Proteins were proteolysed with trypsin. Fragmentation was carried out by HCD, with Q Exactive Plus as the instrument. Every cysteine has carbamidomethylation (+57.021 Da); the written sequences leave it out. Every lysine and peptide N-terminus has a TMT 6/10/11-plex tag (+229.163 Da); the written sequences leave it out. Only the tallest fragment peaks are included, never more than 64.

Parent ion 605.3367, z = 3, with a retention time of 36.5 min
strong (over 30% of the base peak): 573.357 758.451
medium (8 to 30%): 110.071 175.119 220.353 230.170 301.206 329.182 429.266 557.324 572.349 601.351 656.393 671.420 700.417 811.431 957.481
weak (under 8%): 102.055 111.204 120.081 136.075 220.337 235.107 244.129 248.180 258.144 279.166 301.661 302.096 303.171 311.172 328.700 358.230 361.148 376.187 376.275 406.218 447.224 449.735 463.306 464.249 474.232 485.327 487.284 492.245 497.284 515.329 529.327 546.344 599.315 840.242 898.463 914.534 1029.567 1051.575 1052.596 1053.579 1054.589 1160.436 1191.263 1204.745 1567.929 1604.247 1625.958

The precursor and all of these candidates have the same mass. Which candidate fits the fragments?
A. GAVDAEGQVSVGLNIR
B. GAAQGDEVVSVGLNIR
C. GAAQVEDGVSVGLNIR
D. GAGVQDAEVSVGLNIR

Option C, GAAQVEDGVSVGLNIR. b and y ions matched: 8 for A, 9 for B, 12 for C and 8 for D.

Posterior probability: 99%
Peaks accounted for: 175.119 is y1+ +R | 515.329 is y4+ +LNI | 572.349 is y5+ +G | 671.420 is y6+ +V | 758.451 is y7+ +S | 914.534 is y9+ +GV | 1029.567 is y10+ +D | 358.230 is b2+ +GA | 429.266 is b3+ +A | 557.324 is b4+ +Q | 656.393 is b5+ +V | 957.481 is b8+ +EDG | 529.327 is a4+ | 244.129 is int GVS | 302.096 is int EDG | 102.055 is immonium E | 230.170 is tag ion